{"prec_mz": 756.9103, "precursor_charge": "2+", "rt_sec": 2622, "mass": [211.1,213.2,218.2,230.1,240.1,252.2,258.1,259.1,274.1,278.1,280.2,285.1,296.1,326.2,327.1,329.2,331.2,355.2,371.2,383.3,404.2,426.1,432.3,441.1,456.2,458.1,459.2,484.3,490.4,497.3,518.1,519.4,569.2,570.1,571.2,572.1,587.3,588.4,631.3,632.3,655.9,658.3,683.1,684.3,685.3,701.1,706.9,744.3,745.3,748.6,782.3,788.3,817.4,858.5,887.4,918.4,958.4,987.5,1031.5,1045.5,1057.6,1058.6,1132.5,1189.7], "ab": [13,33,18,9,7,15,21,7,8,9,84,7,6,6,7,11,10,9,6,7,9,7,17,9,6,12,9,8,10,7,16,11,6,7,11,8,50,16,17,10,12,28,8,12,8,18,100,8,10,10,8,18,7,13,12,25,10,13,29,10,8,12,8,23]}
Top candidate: TPPC(+57.02)AELIINSGIK (probable)
Modifications: carbamidomethylation on C4
Molecular formula: C66H113N17O21S
Backbone bonds with an ion: 7 of 13
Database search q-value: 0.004
Neutral mass: 1511.806 Da
Ions assigned:
278.1	b(3)-H2O
296.1	b(3)
404.2	y(4)
456.2	b(4)
518.1	y(5)
631.3	y(6)
655.9	b(6)
744.3	y(7)
1057.6	y(10)

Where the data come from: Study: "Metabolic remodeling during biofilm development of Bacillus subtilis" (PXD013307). Taxonomy: Bacillus subtilis subsp. subtilis NCIB 3610 = ATCC 6051 = DSM 10. Experimental condition: strain: NCIB 3610; material: pellicle biofilm cells; time: 32 h. Protein digestion was performed with trypsin. Peptide fragmentation: HCD. Fragment m/z values are accurate only to about 0.5.